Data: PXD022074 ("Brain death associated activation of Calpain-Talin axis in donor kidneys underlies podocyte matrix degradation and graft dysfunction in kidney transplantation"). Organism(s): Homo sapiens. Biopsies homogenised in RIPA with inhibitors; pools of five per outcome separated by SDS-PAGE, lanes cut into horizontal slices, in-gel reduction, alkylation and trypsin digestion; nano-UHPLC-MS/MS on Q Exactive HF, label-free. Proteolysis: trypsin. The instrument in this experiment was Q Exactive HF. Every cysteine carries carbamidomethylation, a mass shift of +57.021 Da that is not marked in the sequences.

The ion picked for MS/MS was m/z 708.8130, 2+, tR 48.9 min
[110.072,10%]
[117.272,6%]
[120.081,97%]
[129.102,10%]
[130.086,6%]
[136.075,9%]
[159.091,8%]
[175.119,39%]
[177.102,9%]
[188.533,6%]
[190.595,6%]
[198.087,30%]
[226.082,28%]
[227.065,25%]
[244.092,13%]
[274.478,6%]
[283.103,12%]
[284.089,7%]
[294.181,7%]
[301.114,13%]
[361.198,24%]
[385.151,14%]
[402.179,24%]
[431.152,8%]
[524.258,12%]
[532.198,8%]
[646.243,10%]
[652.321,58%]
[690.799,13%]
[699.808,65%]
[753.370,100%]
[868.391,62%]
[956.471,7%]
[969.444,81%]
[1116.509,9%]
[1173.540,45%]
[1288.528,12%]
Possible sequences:
#1 QDGFTDTGAYWR, almost certain
PTMs: none; Theoretical neutral mass: 1415.6106 Da; Precursor error: +0.6 ppm; Matched intensity: 81%; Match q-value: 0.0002; Protein match: Angiotensin-converting enzyme (ACE, P12821); Residues: 217-228; Species: Homo sapiens; Precursor neutral mass: 1415.611 Da; Order not fixed by the main ion series: Q1-D2, G8-A9
Matched peaks:
[110.072,10%] <?>
[117.272,6%] <?>
[120.081,97%] <imm(F)>
[129.102,10%] <?>
[130.086,6%] <?>
[136.075,9%] <imm(Y)>
[159.091,8%] <imm(W)>
[175.119,39%] <y1>
[177.102,9%] <?>
[188.533,6%] <?>
[190.595,6%] <?>
[198.087,30%] <?>
[226.082,28%] <b2-H2O>
[227.065,25%] <b2-NH3>
[244.092,13%] <b2>
[274.478,6%] <?>
[283.103,12%] <b3-H2O>
[284.089,7%] <b3-NH3>
[294.181,7%] <?>
[301.114,13%] <b3>
[361.198,24%] <y2>
[385.151,14%] <?>
[402.179,24%] <?>
[431.152,8%] <b4-NH3>
[524.258,12%] <y3>
[532.198,8%] <b5-NH3>
[646.243,10%] <b6-H2O>
[652.321,58%] <y5>
[690.799,13%] <?>
[699.808,65%] <precursor-H2O²⁺>
[753.370,100%] <y6>
[868.391,62%] <y7>
[956.471,7%] <?>
[969.444,81%] <y8>
[1116.509,9%] <y9>
[1173.540,45%] <y10>
[1288.528,12%] <?>